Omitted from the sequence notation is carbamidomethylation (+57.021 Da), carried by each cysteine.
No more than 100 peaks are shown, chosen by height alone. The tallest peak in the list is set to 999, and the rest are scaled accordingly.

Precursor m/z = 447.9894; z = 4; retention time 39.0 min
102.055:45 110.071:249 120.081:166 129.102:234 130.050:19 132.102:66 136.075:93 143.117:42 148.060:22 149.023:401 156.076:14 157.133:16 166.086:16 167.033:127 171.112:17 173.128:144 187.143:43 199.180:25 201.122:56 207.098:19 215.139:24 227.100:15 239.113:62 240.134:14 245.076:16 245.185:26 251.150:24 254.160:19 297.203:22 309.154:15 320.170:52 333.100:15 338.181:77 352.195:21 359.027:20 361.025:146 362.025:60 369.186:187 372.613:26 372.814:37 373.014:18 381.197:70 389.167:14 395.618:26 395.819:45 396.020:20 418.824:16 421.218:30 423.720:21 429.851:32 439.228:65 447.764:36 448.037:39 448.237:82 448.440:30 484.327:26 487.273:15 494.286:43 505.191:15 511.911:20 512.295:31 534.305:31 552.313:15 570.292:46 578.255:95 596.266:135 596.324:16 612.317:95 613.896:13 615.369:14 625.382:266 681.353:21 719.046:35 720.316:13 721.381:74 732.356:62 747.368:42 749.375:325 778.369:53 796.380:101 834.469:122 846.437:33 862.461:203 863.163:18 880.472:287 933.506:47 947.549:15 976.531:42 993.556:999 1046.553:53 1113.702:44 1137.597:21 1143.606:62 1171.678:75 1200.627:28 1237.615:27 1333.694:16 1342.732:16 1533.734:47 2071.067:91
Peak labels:
ion	m/z
y1	132.102
y2	245.185
y8	993.556
y10	1237.615
b2	201.122
b3	338.181
b4	439.228
b5	552.313
b6	681.353
b7	796.380
y8-NH3	976.531
b3-H2O	320.170
b4-H2O	421.218
b5-H2O	534.305
b7-H2O	778.369
a2	173.128
int. IHT	352.195
int. DPR	369.186
int. SRH	381.197
int. PRDSR	612.317
int. PRDSRH	749.375
Imm-E	102.055
Imm-H	110.071
Peptide call: SIHTLEDPRDSRHLL 0.99
Theoretical neutral mass: 1787.9278 Da; Precursor error: +0.4 ppm; Share of listed intensity explained: 39%; Backbone bonds with an ion: 8 of 14; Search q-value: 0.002; Observed mass: 1787.928 Da; Order not shown by the fragments: S1-I2, P8-H13

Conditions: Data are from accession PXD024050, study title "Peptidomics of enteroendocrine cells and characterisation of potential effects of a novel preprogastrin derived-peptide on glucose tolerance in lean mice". The sample analysed here came from Mus musculus. No digest: the peptides were measured without adding a protease. The instrument was Q Exactive.